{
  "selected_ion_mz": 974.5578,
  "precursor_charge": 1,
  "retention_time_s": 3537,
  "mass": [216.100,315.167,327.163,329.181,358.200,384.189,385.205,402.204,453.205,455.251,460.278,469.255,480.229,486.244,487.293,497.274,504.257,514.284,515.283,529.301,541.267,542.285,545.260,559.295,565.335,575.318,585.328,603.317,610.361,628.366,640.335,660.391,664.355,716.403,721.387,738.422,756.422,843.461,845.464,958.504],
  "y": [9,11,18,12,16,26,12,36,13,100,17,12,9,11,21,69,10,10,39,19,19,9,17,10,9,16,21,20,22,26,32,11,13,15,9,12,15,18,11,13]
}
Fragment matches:
460.278  y4
660.391  y6 +SI
216.100  b2 +SQ
315.167  b3 +V
402.204  b4 +S
515.283  b5 +I
628.366  b6 +L
756.422  b7 +Q
843.461  b8 +S
329.181  y3-H2O
384.189  b4-H2O
497.274  b5-H2O
610.361  b6-H2O
738.422  b7-H2O
487.293  a5
Best candidate: SQVSILQSL (secure)
Precursor error: +6.3 ppm
Intensity explained: 44%
Backbone bonds with an ion: 7 of 8
Protein: Origin recognition complex subunit 5 (ORC5, O43913)
Protein's organism: Homo sapiens
Neutral mass: 973.551 Da

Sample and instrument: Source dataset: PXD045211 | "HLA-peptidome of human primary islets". Species: Homo sapiens. The peptides were measured without protease digestion. Tandem mass spectra were obtained on timsTOF SCP.